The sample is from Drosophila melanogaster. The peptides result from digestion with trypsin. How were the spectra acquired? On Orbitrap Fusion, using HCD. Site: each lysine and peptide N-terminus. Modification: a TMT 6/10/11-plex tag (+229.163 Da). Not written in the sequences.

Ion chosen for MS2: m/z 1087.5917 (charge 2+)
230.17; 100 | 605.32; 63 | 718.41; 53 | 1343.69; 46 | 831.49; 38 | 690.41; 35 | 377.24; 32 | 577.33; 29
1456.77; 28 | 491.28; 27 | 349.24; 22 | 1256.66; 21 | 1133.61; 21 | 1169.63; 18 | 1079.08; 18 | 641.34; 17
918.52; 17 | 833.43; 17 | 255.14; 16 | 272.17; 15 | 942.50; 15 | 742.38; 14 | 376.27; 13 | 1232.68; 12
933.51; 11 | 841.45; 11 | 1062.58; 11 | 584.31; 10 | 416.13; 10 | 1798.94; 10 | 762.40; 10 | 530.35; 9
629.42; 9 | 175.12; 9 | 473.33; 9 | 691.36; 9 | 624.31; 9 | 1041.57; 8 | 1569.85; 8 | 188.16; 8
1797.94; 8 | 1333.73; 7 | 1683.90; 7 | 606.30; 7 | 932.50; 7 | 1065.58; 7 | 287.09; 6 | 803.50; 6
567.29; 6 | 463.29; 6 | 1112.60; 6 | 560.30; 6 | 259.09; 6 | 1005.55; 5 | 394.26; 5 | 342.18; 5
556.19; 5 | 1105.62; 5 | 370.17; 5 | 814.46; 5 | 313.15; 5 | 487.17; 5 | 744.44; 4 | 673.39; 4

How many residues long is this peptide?
Length: 19 residues.

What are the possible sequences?
#1 FNNLLSSGAVTVTGPSQPR [confident, 99%]

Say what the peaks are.
y(1) = 175.12 | y(2) = 272.17 | y(5) = 584.31 | y(6) = 641.34 | y(7) = 742.38 | y(8) = 841.45 | y(9) = 942.50 | y(10) = 1041.57 | y(11) = 1112.60 | y(12) = 1169.63 | y(13) = 1256.66 | y(14) = 1343.69 | y(15) = 1456.77 | y(16) = 1569.85 | y(17) = 1683.90 | y(18) = 1797.94 | b(1) = 377.24 | b(2) = 491.28 | b(3) = 605.32 | b(4) = 718.41 | b(5) = 831.49 | b(6) = 918.52 | b(7) = 1005.55 | b(8) = 1062.58 | b(9) = 1133.61 | b(10) = 1232.68 | b(11) = 1333.73 | y(2)-NH3 = 255.14 | y(5)-NH3 = 567.29 | y(6)-NH3 = 624.31 | b(5)-NH3 = 814.46 | a(1) = 349.24 | a(2) = 463.29 | a(3) = 577.33 | a(4) = 690.41 | a(5) = 803.50 | a(9) = 1105.62 | p-NH3^2 = 1079.08 | internal PSQ = 313.15 | internal NNL = 342.18 | internal GPSQ = 370.17 | cleaved tag = 230.17 | y(18) iso1 = 1798.94
Probably co-isolated: FAENAAVSEATVEAGIPDGHM[+15.9949]GLDVGPK/3 at m/z 1086.22, with y(1) = 376.27 | y(2) = 473.33 | y(3) = 530.35 | y(4) = 629.42 | b(4) = 691.36 | y(5) = 744.44 | b(5) = 762.40 | b(6) = 833.43 | b(7) = 932.50